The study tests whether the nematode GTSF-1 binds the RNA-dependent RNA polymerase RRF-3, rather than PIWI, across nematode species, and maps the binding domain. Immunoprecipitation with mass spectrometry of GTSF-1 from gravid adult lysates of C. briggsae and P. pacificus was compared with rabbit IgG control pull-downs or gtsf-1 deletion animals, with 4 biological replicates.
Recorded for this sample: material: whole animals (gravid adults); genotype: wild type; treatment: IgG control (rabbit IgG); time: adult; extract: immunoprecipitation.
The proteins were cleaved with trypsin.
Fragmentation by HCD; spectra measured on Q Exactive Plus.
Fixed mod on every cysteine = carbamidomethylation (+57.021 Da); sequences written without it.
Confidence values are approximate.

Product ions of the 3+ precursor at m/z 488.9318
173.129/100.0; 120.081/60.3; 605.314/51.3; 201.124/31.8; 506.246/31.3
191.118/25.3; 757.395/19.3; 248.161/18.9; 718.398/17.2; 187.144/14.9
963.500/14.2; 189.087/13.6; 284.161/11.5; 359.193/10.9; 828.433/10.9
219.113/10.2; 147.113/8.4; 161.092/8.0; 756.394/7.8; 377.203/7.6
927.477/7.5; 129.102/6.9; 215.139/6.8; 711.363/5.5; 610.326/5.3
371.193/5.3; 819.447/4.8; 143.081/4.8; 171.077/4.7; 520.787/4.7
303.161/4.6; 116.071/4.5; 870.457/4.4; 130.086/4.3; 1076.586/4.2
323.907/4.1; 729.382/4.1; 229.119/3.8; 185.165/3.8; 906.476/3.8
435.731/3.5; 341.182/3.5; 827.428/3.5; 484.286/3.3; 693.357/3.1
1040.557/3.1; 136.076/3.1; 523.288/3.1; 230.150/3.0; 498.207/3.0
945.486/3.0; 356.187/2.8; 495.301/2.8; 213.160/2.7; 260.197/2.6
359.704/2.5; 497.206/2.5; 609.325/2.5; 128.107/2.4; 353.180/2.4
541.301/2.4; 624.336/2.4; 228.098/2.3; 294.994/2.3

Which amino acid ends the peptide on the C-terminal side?
Residue: lysine (K).

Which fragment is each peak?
{"y1": 147.113, "y2": 248.161, "y3": 377.203, "y4": 506.246, "y5": 605.314, "y5++": 303.161, "y6": 718.398, "y6++": 359.704, "y7": 819.447, "y8": 906.476, "y9": 963.500, "y10": 1076.586, "b2": 201.124, "y1-H2O": 129.102, "y1-NH3": 130.086, "y2-H2O": 230.150, "y2-NH3++": 116.071, "y3-H2O": 359.193, "y9-H2O": 945.486, "b4-H2O": 371.193, "b6-H2O": 541.301, "b8-H2O": 729.382, "a2": 173.129, "int ST-CO": 161.092, "int ST-H2O": 171.077, "int LV-CO": 185.165, "int TL-CO": 187.144, "int ST": 189.087, "int LV": 213.160, "int TL": 215.139, "int VE": 229.119}

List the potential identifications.
* SLSTLGSTLVEETK | 0.99

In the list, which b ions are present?
b2.

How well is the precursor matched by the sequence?
+1.1 ppm, based on a calculated m/z of 488.9312.

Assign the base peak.
m/z 173.129 is a2: the first 2 residues (SL), charge 1+, minus CO.